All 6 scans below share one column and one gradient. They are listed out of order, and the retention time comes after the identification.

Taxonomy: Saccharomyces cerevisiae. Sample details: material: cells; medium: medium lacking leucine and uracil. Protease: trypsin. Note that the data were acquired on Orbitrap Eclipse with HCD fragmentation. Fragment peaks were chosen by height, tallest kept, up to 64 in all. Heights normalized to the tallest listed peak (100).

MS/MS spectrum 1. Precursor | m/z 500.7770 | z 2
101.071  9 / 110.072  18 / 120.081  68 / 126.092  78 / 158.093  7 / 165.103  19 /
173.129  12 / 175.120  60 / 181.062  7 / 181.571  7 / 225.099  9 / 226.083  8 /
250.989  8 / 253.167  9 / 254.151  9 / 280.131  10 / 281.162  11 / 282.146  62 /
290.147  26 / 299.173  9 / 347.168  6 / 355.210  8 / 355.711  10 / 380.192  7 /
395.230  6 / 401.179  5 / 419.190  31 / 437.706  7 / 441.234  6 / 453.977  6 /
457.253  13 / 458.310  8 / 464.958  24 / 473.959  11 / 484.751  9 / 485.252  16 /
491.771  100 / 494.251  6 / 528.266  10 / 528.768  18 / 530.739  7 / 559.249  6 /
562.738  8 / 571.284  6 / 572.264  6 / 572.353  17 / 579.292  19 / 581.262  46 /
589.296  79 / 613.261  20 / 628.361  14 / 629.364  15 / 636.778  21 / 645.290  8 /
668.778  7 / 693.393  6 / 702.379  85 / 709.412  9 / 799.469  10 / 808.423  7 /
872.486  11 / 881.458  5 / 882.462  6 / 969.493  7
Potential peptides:
  QK[Acetyl]IK[Acetyl]EDR (confidence 90%)
Fragment annotation:
101.07  a1
126.09  imm(K(ac)-NH3)
158.09  y1-NH3
175.12  y1
281.16  b2-H2O
282.15  b2-NH3
290.15  y2
299.17  b2
395.23  b3-NH3
401.18  y3-H2O
419.19  y3
491.77  precursor-H2O++
528.27  int. IK[Acetyl]ED
571.28  y4-H2O
572.26  y4-NH3
589.30  y4
693.39  b5-H2O
702.38  y5
808.42  b6-H2O
872.49  y6
Elution time: 14.3 minutes

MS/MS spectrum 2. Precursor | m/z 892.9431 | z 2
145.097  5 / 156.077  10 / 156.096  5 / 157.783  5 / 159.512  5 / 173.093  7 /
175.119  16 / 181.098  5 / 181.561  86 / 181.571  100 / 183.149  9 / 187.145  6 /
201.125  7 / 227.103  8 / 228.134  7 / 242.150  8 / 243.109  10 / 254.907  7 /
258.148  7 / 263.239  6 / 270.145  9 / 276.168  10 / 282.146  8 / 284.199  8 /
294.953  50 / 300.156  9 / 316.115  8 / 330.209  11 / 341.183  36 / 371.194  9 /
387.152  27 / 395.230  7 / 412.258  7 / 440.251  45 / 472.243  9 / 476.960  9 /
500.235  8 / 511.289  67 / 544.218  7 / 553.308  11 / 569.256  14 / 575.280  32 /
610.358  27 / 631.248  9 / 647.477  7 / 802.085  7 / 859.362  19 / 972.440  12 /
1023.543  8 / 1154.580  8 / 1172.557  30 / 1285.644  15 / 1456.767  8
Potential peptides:
  AAEDILSLLDISDWSH (confidence 99%)
Fragment annotation:
156.08  y1
243.11  y2
387.15  b4
472.24  a5
500.24  b5
544.22  y4
631.25  y5
859.36  y7
972.44  y8
1023.54  b10-H2O
1172.56  y10
1285.64  y11
Elution time: 102.6 minutes

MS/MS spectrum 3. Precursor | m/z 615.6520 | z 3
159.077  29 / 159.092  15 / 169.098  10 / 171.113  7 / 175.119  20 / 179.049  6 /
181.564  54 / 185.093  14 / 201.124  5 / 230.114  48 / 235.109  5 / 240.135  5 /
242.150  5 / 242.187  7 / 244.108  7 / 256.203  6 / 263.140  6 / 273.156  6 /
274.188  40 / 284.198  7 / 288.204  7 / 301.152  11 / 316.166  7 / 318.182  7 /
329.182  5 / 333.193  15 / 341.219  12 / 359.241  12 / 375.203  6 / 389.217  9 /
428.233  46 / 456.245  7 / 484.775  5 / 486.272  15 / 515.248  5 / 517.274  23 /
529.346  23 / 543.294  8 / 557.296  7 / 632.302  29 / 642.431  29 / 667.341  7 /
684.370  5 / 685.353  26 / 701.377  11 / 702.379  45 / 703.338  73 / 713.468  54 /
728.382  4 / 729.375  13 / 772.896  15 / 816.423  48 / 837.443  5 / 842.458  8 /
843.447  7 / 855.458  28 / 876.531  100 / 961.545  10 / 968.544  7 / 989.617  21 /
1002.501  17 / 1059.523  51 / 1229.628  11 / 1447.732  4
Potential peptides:
  SAAAPAFK[Acetyl]GWLADQDVR (confidence 99%)
Fragment annotation:
159.08  b2
159.09  imm(W)
175.12  y1
230.11  b3
240.14  int. AAP
273.16  a4
274.19  y2
301.15  b4
316.17  int. PAF
375.20  int. FK[Acetyl]G
389.22  y3
428.23  int. GWLA
486.27  int. PAFK[Acetyl]
517.27  y4
543.29  int. PAFK[Acetyl]G
632.30  y5
703.34  y6
729.38  int. PAFK[Acetyl]GW
772.90  y13++
816.42  y7
1002.50  y8
1059.52  y9
1229.63  y10
1447.73  y12
Elution time: 71.3 minutes

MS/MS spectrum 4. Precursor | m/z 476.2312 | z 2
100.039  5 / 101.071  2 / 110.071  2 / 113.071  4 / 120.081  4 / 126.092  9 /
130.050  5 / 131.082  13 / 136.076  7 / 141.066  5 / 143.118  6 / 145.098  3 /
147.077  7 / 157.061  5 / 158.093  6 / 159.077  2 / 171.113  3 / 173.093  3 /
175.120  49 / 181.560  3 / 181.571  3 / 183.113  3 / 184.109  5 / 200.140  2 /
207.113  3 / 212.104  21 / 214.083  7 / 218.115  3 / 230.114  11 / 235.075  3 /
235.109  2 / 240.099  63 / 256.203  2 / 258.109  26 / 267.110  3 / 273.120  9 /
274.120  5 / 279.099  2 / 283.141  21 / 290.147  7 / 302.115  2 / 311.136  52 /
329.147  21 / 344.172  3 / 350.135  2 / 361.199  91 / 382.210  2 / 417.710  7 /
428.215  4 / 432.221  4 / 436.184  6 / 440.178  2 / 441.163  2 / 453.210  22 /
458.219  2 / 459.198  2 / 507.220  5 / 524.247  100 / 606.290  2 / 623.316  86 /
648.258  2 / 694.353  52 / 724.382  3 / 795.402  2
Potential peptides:
  [Acetyl]-GGTAVAYDR (confidence 90%)
Fragment annotation:
100.04  b1
131.08  int. GT-CO
136.08  imm(Y)
141.07  int. GT-H2O
143.12  int. AV-CO
145.10  int. TA-CO
157.06  b2
158.09  y1-NH3
159.08  int. GT
171.11  int. AV
173.09  int. TA
175.12  y1
207.11  int. AY-CO
230.11  a3
235.11  int. AY
240.10  b3-H2O
258.11  b3
273.12  y2-NH3
279.10  int. YD
290.15  y2
311.14  b4-H2O
329.15  b4
350.14  int. AYD
417.71  y8-H2O++
428.22  b5
436.18  y3-NH3
453.21  y3
507.22  y4-NH3
524.25  y4
606.29  y5-NH3
623.32  y5
694.35  y6
795.40  y7
Elution time: 25.7 minutes

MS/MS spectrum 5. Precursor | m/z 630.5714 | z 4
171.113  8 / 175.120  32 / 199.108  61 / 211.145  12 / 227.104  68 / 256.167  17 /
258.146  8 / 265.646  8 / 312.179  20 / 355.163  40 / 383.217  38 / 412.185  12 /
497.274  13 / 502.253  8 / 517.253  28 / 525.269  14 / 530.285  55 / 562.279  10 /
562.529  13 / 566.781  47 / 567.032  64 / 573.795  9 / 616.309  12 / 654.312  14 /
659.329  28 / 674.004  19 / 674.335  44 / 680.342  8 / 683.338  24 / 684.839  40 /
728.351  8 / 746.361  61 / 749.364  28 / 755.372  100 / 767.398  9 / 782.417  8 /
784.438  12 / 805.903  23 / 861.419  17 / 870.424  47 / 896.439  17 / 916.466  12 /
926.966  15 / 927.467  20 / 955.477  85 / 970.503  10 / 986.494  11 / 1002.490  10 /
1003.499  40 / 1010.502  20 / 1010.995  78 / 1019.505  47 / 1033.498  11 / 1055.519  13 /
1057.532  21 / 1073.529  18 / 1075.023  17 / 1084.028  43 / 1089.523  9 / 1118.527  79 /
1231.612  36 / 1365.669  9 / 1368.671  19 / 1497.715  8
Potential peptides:
  AAIPEQGIELEHIDSK[Acetyl]SEFAHR (confidence 99%)
Fragment annotation:
171.11  int. GI
175.12  y1
199.11  int. PE-CO
211.15  int. IP
227.10  int. PE
256.17  b3
258.15  int. SK[Acetyl]
265.65  y4++
312.18  y2
355.16  int. PEQ
383.22  y3
412.19  int. PEQG
502.25  y8++
525.27  int. PEQGI
530.29  y4
566.78  y19++++
567.03  y19++++ isotope
616.31  y10++
654.31  int. PEQGIE
659.33  y5
684.84  y11++
728.35  y6-H2O
746.36  y6
749.36  y12++
755.37  y19+++
805.90  y13++
861.42  y14-H2O++
870.42  y14++
916.47  y7
926.97  y15++
927.47  y15++ isotope
955.48  y16++
986.49  b18-H2O++
1003.50  y8
1010.50  y17-H2O++
1011.00  y17-NH3++
1019.51  y17++
1075.02  y18-H2O++
1084.03  y18++
1118.53  y9
1231.61  y10
1368.67  y11
1497.72  y12
Elution time: 55.8 minutes

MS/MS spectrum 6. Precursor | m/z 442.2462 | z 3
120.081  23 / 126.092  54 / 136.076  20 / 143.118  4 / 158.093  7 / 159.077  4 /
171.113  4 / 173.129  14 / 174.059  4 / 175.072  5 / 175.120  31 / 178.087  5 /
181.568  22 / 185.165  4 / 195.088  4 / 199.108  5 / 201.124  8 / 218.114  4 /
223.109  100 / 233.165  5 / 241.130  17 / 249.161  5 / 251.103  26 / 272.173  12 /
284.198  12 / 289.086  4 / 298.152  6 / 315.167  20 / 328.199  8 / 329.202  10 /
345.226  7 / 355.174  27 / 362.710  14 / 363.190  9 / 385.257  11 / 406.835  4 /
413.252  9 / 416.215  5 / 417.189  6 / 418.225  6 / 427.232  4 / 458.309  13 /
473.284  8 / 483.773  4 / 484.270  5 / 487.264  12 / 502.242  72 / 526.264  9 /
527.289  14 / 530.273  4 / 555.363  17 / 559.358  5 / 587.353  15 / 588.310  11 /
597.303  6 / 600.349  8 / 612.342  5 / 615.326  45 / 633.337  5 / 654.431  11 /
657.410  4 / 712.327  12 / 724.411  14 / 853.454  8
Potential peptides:
  TK[Acetyl]SLEHELK[Acetyl]R (confidence 90%)
Fragment annotation:
126.09  imm(K(ac)-NH3)
143.12  imm(K(ac))
158.09  y1-NH3
175.12  y1
328.20  y2-NH3
345.23  y2
362.71  y5++
418.23  y6-H2O++
427.23  y6++
458.31  y3
483.77  y7++
527.29  y8++
587.35  y4
612.34  y9++
724.41  y5
853.45  y6
Elution time: 30.8 minutes